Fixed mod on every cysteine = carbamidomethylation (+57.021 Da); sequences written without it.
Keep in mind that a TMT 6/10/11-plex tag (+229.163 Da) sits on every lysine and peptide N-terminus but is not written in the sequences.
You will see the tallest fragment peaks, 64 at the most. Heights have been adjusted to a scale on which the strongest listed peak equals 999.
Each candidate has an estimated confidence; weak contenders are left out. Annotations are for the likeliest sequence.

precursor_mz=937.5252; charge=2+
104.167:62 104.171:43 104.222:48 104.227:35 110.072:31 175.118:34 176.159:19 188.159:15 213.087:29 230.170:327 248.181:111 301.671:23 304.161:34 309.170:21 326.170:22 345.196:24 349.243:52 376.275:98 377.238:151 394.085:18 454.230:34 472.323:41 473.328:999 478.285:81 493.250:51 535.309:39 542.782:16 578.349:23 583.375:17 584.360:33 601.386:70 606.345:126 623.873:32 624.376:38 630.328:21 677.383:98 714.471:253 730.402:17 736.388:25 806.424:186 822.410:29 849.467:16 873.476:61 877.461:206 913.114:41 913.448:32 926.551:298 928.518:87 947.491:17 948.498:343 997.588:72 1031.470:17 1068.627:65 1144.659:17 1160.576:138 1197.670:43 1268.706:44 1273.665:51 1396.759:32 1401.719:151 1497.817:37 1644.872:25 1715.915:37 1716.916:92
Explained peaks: 213.087 -> internal PD, 230.170 -> cleaved tag, 326.170 -> internal PDL, 349.243 -> a1, 376.275 -> y1, 377.238 -> b1, 454.230 -> internal PDLQ, 473.328 -> y2, 478.285 -> b2, 535.309 -> b3, 578.349 -> a4, 583.375 -> y3-H2O, 584.360 -> y3-NH3, 601.386 -> y3, 606.345 -> b4, 677.383 -> b5, 714.471 -> y4, 806.424 -> b6, 849.467 -> a7, 877.461 -> b7, 926.551 -> y6, 928.518 -> precursor-H2O 2+, 948.498 -> b8, 997.588 -> y7, 1068.627 -> y8, 1160.576 -> b10, 1197.670 -> y9, 1268.706 -> y10, 1273.665 -> b11, 1396.759 -> y12, 1401.719 -> b12, 1497.817 -> y13
Proposed sequence: FTGAAEAAPDLQPK
Certainty: firm, 99%
Competing matches: none close
PTMs: only the fixed ones; Chemical formula: C79[13C]8H138N18[15N]2O25; Calculated mass: 1873.0351 Da; Error: +0.4 ppm; Bonds covered: 12 of 13; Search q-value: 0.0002; From protein: Malto-oligosyltrehalose trehalohydrolase (treZ, A0A6P1ZES5); Organism: Oceanidesulfovibrio marinus; Observed mass: 1873.036 Da; Order not shown by the fragments: P9-D10

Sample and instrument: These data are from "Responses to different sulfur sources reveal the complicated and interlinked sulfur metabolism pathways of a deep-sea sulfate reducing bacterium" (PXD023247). The sample was prepared from Oceanidesulfovibrio marinus. Recorded for this sample: run type: fraction series; strain: CS1; material: cells. Protein digestion was performed with trypsin. Instrument and fragmentation method: Q Exactive Plus, HCD.